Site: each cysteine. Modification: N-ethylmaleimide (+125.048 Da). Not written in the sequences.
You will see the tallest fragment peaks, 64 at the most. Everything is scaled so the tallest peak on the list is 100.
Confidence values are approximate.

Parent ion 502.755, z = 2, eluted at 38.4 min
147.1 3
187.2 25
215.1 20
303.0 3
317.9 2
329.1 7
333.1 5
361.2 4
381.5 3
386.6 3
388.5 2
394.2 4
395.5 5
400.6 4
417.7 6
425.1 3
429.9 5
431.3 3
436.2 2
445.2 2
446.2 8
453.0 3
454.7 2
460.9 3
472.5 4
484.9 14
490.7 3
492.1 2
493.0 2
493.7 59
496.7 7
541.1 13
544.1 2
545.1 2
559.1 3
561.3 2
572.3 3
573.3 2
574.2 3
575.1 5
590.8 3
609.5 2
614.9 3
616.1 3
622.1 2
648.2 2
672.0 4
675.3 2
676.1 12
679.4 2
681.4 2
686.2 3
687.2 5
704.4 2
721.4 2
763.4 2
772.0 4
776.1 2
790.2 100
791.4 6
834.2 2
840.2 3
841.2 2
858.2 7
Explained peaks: 790.2: y6, 493.7: p-H2O++, 187.2: a2, 215.1: b2, 541.1: b5-H2O, 676.1: y5, 446.2: y3, 858.2: b7, 329.1: b3, 791.4: y6 isotope, 333.1: y2, 429.9: b4, 575.1: y4, 672.0: b6, 559.1: b5, 147.1: y1, 840.2: b7-H2O
First choice: DVNTELWK (0.99)
Modifications: none
Molecular formula: C45H69N11O15
Theoretical neutral mass: 1003.4975 Da
Cleavages seen: 6 of 7
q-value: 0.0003
Order taken from the database: D1-V2

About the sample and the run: The protease used was trypsin. Peptides were fragmented with CID and the spectra were recorded on Orbitrap Fusion Lumos. Low-resolution MS/MS; allow 0.5 m/z on fragment masses.